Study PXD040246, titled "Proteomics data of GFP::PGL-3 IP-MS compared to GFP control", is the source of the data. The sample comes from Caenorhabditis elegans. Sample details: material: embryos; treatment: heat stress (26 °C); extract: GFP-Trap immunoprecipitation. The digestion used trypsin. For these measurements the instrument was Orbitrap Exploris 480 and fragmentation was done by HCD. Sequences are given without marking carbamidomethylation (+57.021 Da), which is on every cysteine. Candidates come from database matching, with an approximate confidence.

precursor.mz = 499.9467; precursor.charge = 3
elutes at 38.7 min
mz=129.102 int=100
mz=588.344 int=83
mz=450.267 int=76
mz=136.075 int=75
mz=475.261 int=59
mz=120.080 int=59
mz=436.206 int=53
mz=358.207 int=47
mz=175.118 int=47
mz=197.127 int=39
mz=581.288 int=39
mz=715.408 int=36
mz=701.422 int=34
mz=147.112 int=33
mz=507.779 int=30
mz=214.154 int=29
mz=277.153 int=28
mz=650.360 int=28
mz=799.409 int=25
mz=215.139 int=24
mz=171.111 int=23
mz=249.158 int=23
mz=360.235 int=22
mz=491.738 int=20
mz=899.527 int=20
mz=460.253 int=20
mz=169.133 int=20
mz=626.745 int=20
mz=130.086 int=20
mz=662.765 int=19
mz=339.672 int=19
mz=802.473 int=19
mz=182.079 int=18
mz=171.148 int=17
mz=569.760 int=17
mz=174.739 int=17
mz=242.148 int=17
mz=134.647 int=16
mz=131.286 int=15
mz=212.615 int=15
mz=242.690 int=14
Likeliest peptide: QLLEDPTLLDGKR
How sure: 99%
Molecular formula: C65H112N18O22
Calculated mass: 1496.8199 Da
Error: -1.1 ppm
Matched intensity: 36%
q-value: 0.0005
Source protein: Nuclear Hormone Receptor family (nhr-119, G4SCE4)
Position in protein: 182-194
Measured neutral mass: 1496.818 Da
Residues whose order the peaks leave open: Q1-L2, L3-E4, G11-K12
Annotation:
175.12: y1
214.15: a2
242.15: b2
360.24: y3
450.27: y8^2+
475.26: y4
507.78: y9^2+
581.29: b5-H2O
588.34: y5
701.42: y6
802.47: y7
899.53: y8